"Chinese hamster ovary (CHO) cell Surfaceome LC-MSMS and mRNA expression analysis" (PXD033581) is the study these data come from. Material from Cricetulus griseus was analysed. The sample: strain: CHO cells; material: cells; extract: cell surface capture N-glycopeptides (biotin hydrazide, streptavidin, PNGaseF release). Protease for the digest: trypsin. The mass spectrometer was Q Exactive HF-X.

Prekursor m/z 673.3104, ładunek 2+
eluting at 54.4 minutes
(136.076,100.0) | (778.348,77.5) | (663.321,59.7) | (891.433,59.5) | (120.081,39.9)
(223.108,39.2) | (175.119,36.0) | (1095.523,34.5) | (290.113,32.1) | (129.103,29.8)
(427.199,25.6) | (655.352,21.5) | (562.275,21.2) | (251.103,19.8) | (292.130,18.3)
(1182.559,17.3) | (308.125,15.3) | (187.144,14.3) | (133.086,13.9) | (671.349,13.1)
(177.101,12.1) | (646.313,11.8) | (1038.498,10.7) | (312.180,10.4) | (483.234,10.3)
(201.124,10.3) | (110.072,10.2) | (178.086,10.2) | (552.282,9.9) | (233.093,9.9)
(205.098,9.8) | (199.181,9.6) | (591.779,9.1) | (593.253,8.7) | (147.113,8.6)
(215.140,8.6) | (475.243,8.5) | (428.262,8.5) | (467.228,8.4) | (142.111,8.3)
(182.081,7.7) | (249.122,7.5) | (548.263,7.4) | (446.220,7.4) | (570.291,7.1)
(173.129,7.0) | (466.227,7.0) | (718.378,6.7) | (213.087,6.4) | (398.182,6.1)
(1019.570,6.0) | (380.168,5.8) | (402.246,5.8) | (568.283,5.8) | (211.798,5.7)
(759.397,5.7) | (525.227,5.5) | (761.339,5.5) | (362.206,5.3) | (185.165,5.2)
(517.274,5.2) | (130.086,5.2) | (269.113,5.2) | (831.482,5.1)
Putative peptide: YSGFLN(deam)TSYHR (confidence 99%)
Modified residues: deamidation on N6
Chemical formula: C61H84N16O19
Calculated mass: 1344.6099 Da
Precursor mass error: -2.7 ppm
From protein: Lysosomal acid phosphatase (Acp2, G3GYK2)
Position in protein: 87-97
Protein's organism: Cricetulus griseus
Explained peaks:
- 136.076: imm(Y)
- 778.348: y6
- 663.321: y5
- 891.433: y7
- 120.081: imm(F)
- 223.108: a2
- 175.119: y1
- 1095.523: y9
- 290.113: b3-H2O
- 562.275: y4
- 251.103: b2
- 292.130: int(SGF)
- 1182.559: y10
- 308.125: b3
- 177.101: int(GF-CO)
- 1038.498: y8
- 312.180: y2
- 110.072: imm(H)
- 233.093: b2-H2O
- 205.098: int(GF)
- 591.779: y10++
- 475.243: y3
- 548.263: y9++
- 446.220: y7++
- 568.283: b5